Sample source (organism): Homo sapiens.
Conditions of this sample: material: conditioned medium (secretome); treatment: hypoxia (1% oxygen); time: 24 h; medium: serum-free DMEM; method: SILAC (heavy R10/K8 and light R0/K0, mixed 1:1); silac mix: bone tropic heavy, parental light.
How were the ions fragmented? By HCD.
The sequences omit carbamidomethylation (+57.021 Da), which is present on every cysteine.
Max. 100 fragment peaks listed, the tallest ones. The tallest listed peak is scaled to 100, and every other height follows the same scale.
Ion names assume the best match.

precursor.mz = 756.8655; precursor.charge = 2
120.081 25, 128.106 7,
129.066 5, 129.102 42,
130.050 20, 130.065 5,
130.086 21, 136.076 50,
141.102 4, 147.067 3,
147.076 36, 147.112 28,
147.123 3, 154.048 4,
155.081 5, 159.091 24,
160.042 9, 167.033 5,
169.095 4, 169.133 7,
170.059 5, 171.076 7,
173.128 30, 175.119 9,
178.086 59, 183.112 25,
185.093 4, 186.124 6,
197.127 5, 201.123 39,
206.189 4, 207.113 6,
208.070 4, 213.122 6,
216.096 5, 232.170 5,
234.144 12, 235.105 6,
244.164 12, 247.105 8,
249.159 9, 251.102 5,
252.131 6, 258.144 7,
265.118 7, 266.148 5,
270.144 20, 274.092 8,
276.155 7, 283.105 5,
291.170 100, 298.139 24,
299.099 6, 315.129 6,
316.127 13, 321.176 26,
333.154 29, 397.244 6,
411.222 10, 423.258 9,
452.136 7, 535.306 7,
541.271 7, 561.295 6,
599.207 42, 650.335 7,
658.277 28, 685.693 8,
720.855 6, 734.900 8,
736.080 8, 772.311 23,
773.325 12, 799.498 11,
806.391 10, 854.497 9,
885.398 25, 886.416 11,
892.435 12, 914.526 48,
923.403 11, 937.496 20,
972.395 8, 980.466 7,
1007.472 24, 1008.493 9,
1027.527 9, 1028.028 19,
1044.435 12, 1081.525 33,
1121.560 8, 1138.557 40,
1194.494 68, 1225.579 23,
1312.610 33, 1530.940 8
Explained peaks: y1-H2O (129.066), y1-NH3 (130.050), y1 (147.076), imm(W) (159.091), a2 (173.128), b2-H2O (183.112), b2 (201.123), b3-H2O (270.144), y2-NH3 (316.127), y2 (333.154), y9 2+ (541.271), y5 (658.277), y6 (772.311), y7 (885.398), y9 (1081.525), y10 (1138.557), y11 (1225.579), y12 (1312.610)
Interpretation: VTSSGPVINHGMWQ, probability 99%
Elemental formula: C66H101N19O20S
Theoretical neutral mass: 1511.7191 Da
Intensity explained: 30%
Bond coverage: 9 of 13
Stretches of unproven order: V1-T2, P6-V7, H10-M12